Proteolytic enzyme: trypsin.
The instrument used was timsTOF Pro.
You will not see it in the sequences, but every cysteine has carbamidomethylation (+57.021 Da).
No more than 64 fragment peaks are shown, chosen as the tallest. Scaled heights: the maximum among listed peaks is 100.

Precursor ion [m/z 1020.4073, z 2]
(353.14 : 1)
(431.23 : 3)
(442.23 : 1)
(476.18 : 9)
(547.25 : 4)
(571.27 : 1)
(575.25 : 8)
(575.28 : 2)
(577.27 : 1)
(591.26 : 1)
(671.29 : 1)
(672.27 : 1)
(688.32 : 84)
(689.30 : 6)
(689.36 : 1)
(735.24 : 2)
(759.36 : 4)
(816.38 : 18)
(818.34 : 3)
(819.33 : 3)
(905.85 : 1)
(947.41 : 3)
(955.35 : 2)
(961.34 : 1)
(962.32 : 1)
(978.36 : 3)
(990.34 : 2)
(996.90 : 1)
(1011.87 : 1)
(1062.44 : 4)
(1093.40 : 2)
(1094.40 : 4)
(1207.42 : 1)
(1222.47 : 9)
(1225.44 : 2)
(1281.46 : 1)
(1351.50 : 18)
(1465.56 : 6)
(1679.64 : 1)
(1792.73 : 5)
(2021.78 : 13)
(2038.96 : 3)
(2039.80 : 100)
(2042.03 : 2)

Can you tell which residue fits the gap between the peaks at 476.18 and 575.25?
It works out to 99.07, which fits valine (V) (residue mass 99.07).

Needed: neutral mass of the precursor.
Take the m/z, subtract 1.00728, multiply what remains by 2, and you get 2038.800 Da.

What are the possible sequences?
SCIDVNECDMGAPCQQR (prob. 99%)

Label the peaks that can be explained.
431.23 = y3; 591.26 = y4; 688.32 = y5; 759.36 = y6; 816.38 = y7; 947.41 = y8; 1062.44 = y9; 1222.47 = y10; 1351.50 = y11; 1465.56 = y12; 1679.64 = y14; 1792.73 = y15; 476.18 = b4; 575.25 = b5; 689.30 = b6; 818.34 = b7; 978.36 = b8; 1093.40 = b9; 1281.46 = b11; 671.29 = b6-18; 672.27 = b6-17; 961.34 = b8-17; 1207.42 = b10-17; 547.25 = a5; 2039.80 = precursor; 442.23 = IDVN internal

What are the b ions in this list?
b4, b5, b6, b7, b8, b9 and b11.

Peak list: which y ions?
y3, y4, y5, y6, y7, y8, y9, y10, y11, y12, y14 and y15.